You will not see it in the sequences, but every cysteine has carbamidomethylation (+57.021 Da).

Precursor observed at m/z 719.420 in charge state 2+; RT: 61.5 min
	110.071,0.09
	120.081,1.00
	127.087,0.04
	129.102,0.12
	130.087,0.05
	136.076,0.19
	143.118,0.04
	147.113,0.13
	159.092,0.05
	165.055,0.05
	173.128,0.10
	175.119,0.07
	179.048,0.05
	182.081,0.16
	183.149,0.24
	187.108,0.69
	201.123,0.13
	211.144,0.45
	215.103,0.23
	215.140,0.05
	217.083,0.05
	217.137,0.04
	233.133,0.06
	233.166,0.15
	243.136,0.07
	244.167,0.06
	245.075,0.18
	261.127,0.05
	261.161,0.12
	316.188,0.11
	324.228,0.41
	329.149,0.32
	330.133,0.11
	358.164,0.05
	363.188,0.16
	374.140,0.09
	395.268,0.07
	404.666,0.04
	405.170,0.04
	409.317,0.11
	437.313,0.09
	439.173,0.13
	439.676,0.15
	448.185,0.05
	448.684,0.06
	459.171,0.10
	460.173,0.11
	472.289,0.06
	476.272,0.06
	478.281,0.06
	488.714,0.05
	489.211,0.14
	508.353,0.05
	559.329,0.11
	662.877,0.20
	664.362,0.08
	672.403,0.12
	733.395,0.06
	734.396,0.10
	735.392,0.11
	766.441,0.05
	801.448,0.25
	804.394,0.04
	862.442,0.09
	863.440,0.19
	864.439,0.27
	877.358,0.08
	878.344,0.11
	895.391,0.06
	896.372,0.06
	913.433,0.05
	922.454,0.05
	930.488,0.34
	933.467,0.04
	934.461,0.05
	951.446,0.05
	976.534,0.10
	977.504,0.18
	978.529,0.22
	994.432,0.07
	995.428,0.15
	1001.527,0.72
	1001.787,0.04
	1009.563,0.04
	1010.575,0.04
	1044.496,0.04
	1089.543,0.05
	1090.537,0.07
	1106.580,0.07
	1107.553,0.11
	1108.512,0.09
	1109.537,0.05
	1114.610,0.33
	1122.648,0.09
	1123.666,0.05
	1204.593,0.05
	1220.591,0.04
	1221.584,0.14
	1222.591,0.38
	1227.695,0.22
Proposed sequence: LPLIAEEISRPLS - 99%
Modified residues: none
Molecular formula: C65H112N16O20
Matched intensity: 30%
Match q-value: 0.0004
Protein: Flotillin (flot1b, A0A8D3CFD5)
Position in protein: 358-370
Organism: Scophthalmus maximus
Specificity: one end was not made by the enzyme
Stretches of unproven order: I8-S9, P11-S13
Interpreted peaks:
1001.527 → y9
211.144 → b2
324.228 → b3
930.488 → y8
1114.610 → y10
801.448 → y7
183.149 → a2
1227.695 → y11
662.877 → y12++
201.123 → y2-H2O
672.403 → y6
409.317 → a4
316.188 → y3
437.313 → b4
1122.648 → b10
395.268 → internal PLIA
472.289 → y4
508.353 → b5
766.441 → b7

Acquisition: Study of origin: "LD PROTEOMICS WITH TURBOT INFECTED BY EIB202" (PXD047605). The sample was sourced from Scophthalmus maximus. Enzyme used for proteolysis: trypsin. Setup: Q Exactive HF, HCD.